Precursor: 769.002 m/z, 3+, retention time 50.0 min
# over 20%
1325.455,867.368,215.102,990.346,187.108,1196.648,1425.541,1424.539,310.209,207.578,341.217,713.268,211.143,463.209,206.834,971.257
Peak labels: 463.209 (y3), 990.346 (y7), 1325.455 (y10), 867.368 (y14++), 215.102 (b2), 187.108 (a2), 211.143 (int. PL), 310.209 (int. PLV)
Candidates, best first: {"VDVEEPLVVGYDHC[Carbamidomethyl]DDC[Carbamidomethyl]QR": "90%"}
Mods: carbamidomethylation on C14 and carbamidomethylation on C17; Measured neutral mass: 2303.984 Da; Order taken from the database: V1-D2, V3-E5, P6-V9, G10-D12, H13-D16, C17-R19

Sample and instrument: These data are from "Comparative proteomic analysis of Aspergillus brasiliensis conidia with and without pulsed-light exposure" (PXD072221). The biological source of the sample is Aspergillus brasiliensis CBS 101740. Proteolytic enzyme: trypsin. Mass spectrometer used: Q Exactive HF.